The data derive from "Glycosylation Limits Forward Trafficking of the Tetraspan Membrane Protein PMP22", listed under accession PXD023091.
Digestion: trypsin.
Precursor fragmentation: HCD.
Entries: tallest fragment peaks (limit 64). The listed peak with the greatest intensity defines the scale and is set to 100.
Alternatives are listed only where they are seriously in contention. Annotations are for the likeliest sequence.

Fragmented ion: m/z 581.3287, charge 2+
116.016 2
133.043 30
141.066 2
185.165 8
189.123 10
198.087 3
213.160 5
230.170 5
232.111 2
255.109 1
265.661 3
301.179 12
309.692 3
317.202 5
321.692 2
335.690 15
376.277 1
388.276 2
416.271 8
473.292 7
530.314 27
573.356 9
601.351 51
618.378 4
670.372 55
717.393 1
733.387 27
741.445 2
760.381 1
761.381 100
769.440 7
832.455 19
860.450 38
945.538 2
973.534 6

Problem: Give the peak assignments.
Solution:
y_2: 189.123
b_1: 317.202
b_2: 416.271
b_3: 473.292
b_4: 530.314
b_5: 601.351
b_6: 761.381
b_7: 860.450
b_8: 973.534
a_2: 388.276
a_5: 573.356
a_6: 733.387
a_7: 832.455
a_8: 945.538
internal-VL-28: 185.165
internal-VL: 213.160
imm(C(cam)): 133.043
tag ion: 230.170

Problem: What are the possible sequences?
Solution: {"(+229.16)-SVGGAC(+57.02)VLVA": 0.99}

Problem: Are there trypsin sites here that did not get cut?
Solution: None were missed.

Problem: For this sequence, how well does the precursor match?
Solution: The error is +0.2 ppm, given a calculated m/z of 581.3286.